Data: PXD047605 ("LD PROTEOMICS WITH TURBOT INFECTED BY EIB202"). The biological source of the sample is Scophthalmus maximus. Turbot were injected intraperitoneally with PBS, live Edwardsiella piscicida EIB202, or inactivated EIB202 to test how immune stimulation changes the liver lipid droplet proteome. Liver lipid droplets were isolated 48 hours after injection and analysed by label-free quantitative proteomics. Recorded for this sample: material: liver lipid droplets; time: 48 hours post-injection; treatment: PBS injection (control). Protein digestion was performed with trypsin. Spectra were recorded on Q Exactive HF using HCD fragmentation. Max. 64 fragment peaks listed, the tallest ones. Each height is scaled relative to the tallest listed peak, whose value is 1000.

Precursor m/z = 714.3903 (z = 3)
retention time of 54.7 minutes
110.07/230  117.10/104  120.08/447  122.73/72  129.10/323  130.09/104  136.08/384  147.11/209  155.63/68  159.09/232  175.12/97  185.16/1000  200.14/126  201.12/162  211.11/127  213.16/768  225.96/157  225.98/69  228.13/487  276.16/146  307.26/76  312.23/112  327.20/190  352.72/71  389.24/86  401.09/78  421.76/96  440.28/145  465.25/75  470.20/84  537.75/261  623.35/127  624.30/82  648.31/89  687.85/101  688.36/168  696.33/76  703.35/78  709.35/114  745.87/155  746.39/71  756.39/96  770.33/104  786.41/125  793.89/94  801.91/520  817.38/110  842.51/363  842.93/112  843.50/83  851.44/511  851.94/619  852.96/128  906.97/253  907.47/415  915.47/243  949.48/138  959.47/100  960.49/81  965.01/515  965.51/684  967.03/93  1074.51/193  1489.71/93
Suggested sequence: VIVQVLDENDNRPLFLEK (firm, 99%)
Chemical formula: C96H157N25O30; Theoretical neutral mass: 2140.1528 Da; Precursor error: -1.7 ppm; Share of listed intensity explained: 63%; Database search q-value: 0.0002; Observed mass: 2140.149 Da; Order taken from the database: V1-I2, E8-F15
Assignments:
120.08	imm(F)
129.10	y1-H2O
130.09	y1-NH3
147.11	y1
185.16	a2
200.14	internal VQ-CO
213.16	b2
228.13	internal VQ
276.16	y2
312.23	b3
327.20	internal VQV
389.24	y3
440.28	b4
687.85	y11++
688.36	y11++ isotope
801.91	y13++
842.93	y14-NH3++
851.44	y14++
851.94	y14++ isotope
906.97	y15-NH3++
907.47	y15-NH3++ isotope
915.47	y15++
965.01	y16++
965.51	y16++ isotope
1489.71	y12